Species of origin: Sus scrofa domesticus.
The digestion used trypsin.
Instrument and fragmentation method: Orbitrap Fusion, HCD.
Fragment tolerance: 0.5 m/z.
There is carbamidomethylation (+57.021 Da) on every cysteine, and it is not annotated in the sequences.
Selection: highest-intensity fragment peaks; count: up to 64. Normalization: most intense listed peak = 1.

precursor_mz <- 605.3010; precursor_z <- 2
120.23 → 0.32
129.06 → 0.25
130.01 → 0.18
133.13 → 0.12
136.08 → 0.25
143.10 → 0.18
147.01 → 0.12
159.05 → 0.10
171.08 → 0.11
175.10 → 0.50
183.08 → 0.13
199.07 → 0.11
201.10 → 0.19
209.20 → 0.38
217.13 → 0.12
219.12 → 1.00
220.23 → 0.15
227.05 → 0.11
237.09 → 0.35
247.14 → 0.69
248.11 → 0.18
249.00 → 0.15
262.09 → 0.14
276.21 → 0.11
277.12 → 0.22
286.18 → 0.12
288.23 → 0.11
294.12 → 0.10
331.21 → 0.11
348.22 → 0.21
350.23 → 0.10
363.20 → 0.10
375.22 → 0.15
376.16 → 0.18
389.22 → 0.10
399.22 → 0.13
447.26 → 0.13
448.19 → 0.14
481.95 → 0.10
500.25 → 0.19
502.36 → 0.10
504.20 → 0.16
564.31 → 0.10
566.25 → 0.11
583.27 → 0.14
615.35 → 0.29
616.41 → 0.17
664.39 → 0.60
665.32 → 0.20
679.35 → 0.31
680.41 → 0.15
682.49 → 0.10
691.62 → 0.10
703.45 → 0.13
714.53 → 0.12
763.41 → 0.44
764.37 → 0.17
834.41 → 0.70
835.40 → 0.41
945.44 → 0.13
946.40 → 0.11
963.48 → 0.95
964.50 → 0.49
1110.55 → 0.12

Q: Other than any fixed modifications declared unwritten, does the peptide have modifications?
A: No, nothing to report.

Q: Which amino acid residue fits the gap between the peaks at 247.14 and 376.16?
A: Observed 129.02, residue mass 129.04, matched to glutamate (E).

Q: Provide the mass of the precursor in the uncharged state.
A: M = (m/z − 1.00728) × 2 = 1208.587 Da.

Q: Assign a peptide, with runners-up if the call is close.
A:
1. VFEAVCELSR (secure)

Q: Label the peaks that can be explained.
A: 120.23 -> Imm-F, 175.10 -> y(1), 219.12 -> a(2), 247.14 -> b(2), 262.09 -> y(2), 348.22 -> a(3), 375.22 -> y(3), 376.16 -> b(3), 447.26 -> b(4), 504.20 -> y(4), 664.39 -> y(5), 665.32 -> y(5) isotope, 763.41 -> y(6), 764.37 -> y(6) isotope, 834.41 -> y(7), 945.44 -> y(8)-H2O, 963.48 -> y(8), 964.50 -> y(8) isotope, 1110.55 -> y(9)

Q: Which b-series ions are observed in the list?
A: b2, b3 and b4.

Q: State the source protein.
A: Rho family-interacting cell polarization regulator 1 (RIPOR1, A0A8D1I4M5), residues 970 to 979; the same sequence is also encoded elsewhere (other genes: 4).

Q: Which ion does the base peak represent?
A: m/z 219.12 is a(2): the first 2 residues (VF), charge 1+, minus CO.